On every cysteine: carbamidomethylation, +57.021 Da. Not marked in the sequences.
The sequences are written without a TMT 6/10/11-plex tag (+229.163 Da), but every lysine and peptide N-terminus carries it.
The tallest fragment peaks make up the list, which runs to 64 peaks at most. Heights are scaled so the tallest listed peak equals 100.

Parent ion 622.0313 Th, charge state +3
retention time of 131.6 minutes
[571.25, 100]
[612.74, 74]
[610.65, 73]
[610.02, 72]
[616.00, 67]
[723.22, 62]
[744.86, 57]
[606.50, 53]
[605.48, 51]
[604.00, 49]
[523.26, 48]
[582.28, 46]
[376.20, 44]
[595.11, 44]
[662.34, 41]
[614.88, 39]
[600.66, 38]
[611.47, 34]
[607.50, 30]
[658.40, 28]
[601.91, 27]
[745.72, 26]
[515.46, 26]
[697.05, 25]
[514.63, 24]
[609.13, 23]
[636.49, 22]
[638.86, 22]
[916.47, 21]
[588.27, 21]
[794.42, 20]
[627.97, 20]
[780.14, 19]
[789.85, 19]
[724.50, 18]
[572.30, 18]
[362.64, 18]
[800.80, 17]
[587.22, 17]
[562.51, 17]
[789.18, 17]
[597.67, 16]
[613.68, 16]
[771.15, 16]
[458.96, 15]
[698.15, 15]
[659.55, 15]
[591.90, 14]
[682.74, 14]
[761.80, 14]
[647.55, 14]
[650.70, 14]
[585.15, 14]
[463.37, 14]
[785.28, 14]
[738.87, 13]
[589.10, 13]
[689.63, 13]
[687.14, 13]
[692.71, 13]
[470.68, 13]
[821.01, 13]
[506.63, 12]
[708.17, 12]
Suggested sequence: GWLTINNISLM[Oxidation]K
Reliability: probable, 90%
Runners-up: nothing close
Modifications: oxidation on M11 | Calculated mass: 1863.0694 Da | Backbone bonds with an ion: 5 of 11 | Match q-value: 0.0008 | Precursor neutral mass: 1863.072 Da
Annotated peaks:
- 376.20: y(1)
- 514.63: b(7)++
- 523.26: y(2)
- 571.25: b(8)++
- 614.88: b(9)++
- 616.00: parent-H2O+++
- 636.49: y(3)
- 662.34: b(10)-H2O++
- 723.22: y(4)
- 744.86: b(11)++

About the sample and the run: Organisms in this study: Homo sapiens and Mus musculus. Experimental condition: material: hippocampus; tmt channels: Ubqln2 knockout and wild type littermates mixed; method: TMT10-plex SPS-MS3, Orbitrap Fusion; fraction: 1. The enzyme used for digestion was trypsin. The fragments were produced by CID. Fragment masses are of low resolution, good to about 0.5 m/z.